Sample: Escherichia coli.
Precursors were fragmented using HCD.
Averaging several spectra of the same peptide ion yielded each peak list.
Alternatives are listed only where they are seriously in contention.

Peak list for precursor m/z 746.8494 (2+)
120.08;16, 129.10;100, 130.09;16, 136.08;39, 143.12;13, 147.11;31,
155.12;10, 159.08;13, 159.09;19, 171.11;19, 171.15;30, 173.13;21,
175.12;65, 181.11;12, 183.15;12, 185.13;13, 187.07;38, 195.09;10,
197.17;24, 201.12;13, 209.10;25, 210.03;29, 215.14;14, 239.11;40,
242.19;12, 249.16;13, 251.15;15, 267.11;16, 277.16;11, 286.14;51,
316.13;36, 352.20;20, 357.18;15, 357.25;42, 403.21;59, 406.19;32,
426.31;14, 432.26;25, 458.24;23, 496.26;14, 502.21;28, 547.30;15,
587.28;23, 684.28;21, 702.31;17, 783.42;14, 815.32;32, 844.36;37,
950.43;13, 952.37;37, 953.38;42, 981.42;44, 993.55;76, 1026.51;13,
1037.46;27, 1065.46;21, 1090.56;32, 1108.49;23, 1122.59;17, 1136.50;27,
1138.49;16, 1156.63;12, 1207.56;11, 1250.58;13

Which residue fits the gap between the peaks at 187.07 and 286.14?
Taking the difference yields 99.07, in agreement with valine (V), residue mass 99.07.

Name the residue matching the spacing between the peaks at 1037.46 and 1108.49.
The two peaks differ by 71.03; this matches alanine (A), residue mass 71.04.

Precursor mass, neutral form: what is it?
Multiplying (m/z − 1.00728) by 2 gives a neutral mass of 1491.684 Da.

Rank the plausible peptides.
GEVVASTFDEPAS(fo)R
Confidence: very strong

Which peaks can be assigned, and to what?
175.12 is y1, 286.14 is b3, 187.07 is b2, 1037.46 is y9, 458.24 is y4, 587.28 is y5, 1108.49 is y10, 702.31 is y6, 120.08 is imm F, 159.08 is a2, 1207.56 is y11

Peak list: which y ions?
y1, y4, y5, y6, y9, y10 and y11.

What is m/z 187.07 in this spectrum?
m/z 187.07 represents b2, namely the first 2 residues (GE), charge 1+.

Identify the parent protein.
Transcription termination factor Rho (rho, P0AG30), residues 225 to 238.

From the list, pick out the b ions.
b2 and b3.